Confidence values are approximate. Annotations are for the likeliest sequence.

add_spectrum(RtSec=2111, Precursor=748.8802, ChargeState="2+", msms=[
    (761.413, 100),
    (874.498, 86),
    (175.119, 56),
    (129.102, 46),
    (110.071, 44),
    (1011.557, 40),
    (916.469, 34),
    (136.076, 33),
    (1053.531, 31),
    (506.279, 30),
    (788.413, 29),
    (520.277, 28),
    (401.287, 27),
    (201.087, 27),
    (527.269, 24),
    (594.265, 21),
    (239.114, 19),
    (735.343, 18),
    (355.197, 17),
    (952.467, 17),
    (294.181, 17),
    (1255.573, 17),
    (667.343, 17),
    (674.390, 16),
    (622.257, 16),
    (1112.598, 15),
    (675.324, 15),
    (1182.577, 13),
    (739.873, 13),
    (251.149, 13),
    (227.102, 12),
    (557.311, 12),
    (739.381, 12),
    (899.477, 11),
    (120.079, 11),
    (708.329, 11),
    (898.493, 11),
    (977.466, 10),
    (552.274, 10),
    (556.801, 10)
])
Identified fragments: 120.079 (Imm-F) | 294.181 (y2) | 520.277 (y4) | 667.343 (y5) | 739.873 (p-H2O 2+) | 977.466 (b8) | 1255.573 (y10)
Interpretation: IKEEMQAFPEKF
Confidence: more likely than not
Neutral mass: 1495.746 Da

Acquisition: Organism(s): Bos taurus. The sample: strain: Holstein; material: rumen epithelium. Digestion: trypsin. The fragmentation method was HCD, and the measurements were made on Q Exactive HF.